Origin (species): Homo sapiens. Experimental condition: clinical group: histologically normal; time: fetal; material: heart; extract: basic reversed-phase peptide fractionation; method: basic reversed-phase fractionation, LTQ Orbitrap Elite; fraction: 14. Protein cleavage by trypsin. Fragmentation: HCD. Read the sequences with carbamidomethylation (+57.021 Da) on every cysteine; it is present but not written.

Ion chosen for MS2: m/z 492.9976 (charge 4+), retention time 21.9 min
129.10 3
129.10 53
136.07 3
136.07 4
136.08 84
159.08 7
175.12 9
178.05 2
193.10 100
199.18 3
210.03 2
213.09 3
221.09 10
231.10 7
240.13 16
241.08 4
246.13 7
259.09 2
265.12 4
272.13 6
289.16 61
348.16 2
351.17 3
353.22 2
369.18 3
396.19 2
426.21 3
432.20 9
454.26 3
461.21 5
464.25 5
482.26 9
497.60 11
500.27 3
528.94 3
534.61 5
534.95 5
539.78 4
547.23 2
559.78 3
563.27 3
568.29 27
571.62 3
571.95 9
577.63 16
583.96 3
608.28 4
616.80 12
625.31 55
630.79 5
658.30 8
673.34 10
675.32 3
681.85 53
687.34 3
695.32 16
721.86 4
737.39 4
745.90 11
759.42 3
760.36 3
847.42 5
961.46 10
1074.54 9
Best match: GYEEKLNGNLRPHGDNR [very strong]
Modified residues: none
Elemental formula: C82H129N29O28
Calculated monoisotopic mass: 1967.9562 Da
Error: +2.6 ppm
Intensity explained: 67%
Protein match: Transcriptional repressor p66-beta (GATAD2B, Q8WXI9)
Location: 74-90
Taxon: Homo sapiens
Order taken from the database: G1-Y2, N9-L10, P12-H13, G14-D15
Identified fragments: {"imm. Y": 136.08, "y1+": 175.12, "a2+": 193.10, "b2+": 221.09, "int. EE-CO": 231.10, "int. EE-H2O": 241.08, "int. EE": 259.09, "y2-NH3+": 272.13, "y2+": 289.16, "y6++": 348.16, "y7++": 426.21, "y4+": 461.21, "y13+++": 497.60, "int. EEKL": 500.27, "y9++": 539.78, "b10++": 559.78, "y10++": 568.29, "y11-NH3++": 616.80, "y11++": 625.31, "y12-NH3++": 673.34, "y12++": 681.85, "y6+": 695.32, "y13-NH3++": 737.39, "y13++": 745.90}